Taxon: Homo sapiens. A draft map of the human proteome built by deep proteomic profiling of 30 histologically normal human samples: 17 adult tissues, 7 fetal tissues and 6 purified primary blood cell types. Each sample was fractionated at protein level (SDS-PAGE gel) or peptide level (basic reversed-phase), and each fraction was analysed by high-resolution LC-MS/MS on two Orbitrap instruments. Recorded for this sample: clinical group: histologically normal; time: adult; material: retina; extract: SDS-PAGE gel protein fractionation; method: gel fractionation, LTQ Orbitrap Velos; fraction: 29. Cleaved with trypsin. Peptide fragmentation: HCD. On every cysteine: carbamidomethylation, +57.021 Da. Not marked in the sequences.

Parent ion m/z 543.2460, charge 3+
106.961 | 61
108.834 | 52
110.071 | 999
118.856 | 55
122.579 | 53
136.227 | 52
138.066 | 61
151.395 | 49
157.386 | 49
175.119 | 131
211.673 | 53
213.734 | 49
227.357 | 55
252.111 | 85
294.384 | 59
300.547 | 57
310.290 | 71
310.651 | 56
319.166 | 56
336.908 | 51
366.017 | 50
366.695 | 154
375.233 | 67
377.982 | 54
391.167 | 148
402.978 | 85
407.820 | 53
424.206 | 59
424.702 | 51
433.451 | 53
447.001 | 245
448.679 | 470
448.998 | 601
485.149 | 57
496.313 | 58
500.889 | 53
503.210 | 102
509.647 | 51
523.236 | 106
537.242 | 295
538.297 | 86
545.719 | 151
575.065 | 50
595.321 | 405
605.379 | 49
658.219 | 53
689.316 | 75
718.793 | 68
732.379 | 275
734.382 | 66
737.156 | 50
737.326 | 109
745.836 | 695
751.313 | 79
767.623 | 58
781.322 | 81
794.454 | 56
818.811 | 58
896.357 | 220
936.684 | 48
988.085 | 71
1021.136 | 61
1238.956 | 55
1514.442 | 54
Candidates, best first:
- HNERQ(deam)DDHGYISR	good
- HN(deam)ERQDDHGYISR	speculative
Modifications: deamidation on Q5
Elemental formula: C66H98N24O25
Theoretical neutral mass: 1626.7135 Da
Cleavages seen: 8 of 12
Species: Homo sapiens
Measured neutral mass: 1626.716 Da
Order not shown by the fragments: E3-D6, I11-S12
Peak assignments (best match): immonium H = 110.071, y1 = 175.119, b2 = 252.111, y6²⁺ = 366.695, y3 = 375.233, b6²⁺ = 391.167, y7²⁺ = 424.206, b7²⁺ = 448.679, precursor-H2O³⁺ = 537.242, y4 = 538.297, b9²⁺ = 545.719, y5 = 595.321, b12-NH3²⁺ = 718.793, y6 = 732.379, y12-NH3²⁺ = 737.326, y12²⁺ = 745.836, b6 = 781.322, b7 = 896.357